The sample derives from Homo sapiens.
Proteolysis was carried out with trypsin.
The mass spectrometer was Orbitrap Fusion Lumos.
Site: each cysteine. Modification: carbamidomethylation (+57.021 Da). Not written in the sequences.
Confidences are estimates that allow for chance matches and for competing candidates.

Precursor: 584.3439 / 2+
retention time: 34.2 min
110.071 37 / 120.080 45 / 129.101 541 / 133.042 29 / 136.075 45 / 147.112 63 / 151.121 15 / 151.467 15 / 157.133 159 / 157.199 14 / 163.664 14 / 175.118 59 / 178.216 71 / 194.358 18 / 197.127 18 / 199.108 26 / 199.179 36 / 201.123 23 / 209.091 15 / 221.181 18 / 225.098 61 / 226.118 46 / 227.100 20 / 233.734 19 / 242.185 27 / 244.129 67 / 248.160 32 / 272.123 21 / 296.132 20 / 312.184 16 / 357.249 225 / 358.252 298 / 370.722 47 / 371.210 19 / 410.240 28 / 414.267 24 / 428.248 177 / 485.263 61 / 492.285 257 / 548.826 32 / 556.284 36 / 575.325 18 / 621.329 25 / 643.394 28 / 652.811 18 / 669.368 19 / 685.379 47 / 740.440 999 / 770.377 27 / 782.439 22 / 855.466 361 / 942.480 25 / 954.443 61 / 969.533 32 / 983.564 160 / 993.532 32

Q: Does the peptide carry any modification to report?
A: Negative.

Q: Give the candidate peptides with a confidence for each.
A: ALKDPNQLIR
How sure: secure

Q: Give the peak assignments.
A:
740.440: y(6)
855.466: y(7)
492.285: y(8)(2+)
428.248: b(4)
983.564: y(8)
157.133: a(2)
244.129: int. KD
175.118: y(1)
370.722: y(6)(2+)
548.826: y(9)(2+)
410.240: b(4)-18
643.394: y(5)
242.185: int. LK
621.329: b(6)-18

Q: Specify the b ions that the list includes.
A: b4.